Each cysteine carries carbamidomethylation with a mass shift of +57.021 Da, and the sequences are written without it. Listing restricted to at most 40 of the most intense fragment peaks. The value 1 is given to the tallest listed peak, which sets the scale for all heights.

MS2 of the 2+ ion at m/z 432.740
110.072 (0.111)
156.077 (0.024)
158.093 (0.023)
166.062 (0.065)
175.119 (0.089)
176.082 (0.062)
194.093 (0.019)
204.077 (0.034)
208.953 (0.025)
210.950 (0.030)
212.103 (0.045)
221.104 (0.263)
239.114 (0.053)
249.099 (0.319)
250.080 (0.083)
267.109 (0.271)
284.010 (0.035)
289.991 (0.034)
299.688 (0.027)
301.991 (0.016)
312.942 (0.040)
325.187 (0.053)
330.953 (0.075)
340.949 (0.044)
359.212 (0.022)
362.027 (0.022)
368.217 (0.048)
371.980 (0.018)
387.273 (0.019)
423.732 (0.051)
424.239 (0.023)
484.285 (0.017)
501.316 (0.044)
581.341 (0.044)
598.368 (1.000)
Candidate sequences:
1) EHPNLVR: 99%
Precursor neutral mass: 863.465 Da
Residues whose order the peaks leave open: L5-V6
Peak identities:
y5+	598.368
b2-H2O+	249.099
b2+	267.109
immonium H	110.072
y1+	175.119
a2+	239.114
int(PNL)	325.187
parent-H2O++	423.732
y6++	368.217
int(PN)	212.103
y4+	501.316
y5-NH3+	581.341
y5++	299.688
y1-NH3+	158.093
y3+	387.273
y4-NH3+	484.285

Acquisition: In terms of species, the sample is from Homo sapiens. The proteins underwent trypsin digestion. The data were collected using HCD fragmentation.